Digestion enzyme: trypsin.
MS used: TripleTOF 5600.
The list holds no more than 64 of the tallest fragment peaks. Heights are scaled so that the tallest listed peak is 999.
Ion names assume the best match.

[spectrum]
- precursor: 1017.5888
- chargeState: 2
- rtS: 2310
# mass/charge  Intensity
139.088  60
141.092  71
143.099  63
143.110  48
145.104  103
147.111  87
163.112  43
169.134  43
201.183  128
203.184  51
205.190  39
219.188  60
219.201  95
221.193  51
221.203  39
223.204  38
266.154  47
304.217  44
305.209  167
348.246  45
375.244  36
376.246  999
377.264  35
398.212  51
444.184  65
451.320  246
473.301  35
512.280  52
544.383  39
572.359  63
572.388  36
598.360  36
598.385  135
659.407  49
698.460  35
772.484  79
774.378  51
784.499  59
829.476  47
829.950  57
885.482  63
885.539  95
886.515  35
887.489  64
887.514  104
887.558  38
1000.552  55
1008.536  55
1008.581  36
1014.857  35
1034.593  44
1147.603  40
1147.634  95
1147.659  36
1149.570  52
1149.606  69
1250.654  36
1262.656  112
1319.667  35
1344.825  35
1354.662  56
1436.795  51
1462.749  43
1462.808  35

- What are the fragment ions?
  451.320 y1
598.385 y2
784.499 y4
885.539 y5
1000.552 y6
1147.634 y7
1262.656 y8
1462.749 y10
829.950 y12^2
376.246 b1
473.301 b2
659.407 b4
772.484 b5
887.514 b6
1034.593 b7
1149.606 b8
1250.654 b9
1319.667 b10-H2O
544.383 a3
1008.581 precursor-H2O^2
305.209 whole tag

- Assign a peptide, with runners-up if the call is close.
  (+304.21)-APVSLDFDTSVFK(+304.21), 0.99

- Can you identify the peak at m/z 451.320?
  For m/z 451.320, the assignment is y1: the last residue (K), charge 1+.

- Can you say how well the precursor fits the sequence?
  The calculated m/z equals 1017.5720; accordingly, the error equals +16.5 ppm.